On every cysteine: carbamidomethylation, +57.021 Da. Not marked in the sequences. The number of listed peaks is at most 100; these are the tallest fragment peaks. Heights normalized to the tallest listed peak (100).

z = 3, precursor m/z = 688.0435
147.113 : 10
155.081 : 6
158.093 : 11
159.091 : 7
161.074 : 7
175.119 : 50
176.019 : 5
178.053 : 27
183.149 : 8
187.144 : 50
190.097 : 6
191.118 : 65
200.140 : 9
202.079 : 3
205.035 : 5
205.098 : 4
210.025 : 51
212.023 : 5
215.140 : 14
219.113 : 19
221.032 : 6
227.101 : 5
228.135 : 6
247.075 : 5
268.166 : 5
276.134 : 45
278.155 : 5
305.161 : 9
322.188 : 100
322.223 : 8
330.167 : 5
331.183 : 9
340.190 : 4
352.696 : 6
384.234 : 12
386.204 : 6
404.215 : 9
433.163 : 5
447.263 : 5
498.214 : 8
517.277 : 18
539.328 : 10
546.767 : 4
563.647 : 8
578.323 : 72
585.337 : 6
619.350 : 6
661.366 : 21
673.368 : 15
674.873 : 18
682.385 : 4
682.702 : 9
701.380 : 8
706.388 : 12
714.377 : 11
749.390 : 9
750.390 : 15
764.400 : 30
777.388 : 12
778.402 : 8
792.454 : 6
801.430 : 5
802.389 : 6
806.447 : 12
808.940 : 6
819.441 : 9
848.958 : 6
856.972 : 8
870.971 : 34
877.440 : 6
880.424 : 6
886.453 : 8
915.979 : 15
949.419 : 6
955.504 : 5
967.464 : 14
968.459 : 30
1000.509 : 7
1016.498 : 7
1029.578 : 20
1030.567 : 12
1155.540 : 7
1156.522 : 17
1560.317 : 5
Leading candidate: TLDVREYRPLGTPIEFR, 0.99
Calculated mass: 2061.1007 Da | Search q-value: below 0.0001 | From protein: Enoyl-CoA hydratase/isomerase domain-containing protein (LtaPh_3633800, A0A640KUU3) | Residues: 39-55
Assigned peaks: 158.093 y1-17, 175.119 y1, 187.144 a2, 215.140 b2, 268.166 int. PLG, 305.161 y2-17, 322.188 y2, 330.167 b3, 340.190 int. PIE, 517.277 b8^2+, 578.323 y14^3+, 585.337 b5, 661.366 y5, 674.873 y11^2+, 701.380 b12^2+, 714.377 b6, 801.430 y7-18, 806.447 b14^2+, 808.940 y13-17^2+, 819.441 y7, 870.971 b15^2+, 877.440 b7, 915.979 y15-17^2+, 1029.578 y9
Looks chimeric with: AFGMSMMTIQEK/2 at m/z 687.32, with 147.113 y1, 219.113 b2, 276.134 b3, 404.215 y3, 749.390 y6, 880.424 y7, 967.464 y8

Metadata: The study's record names Leishmania tarentolae and Trypanosoma cruzi cruzi. The peptides result from digestion with trypsin. MS2 spectra: HCD, acquired on Q Exactive.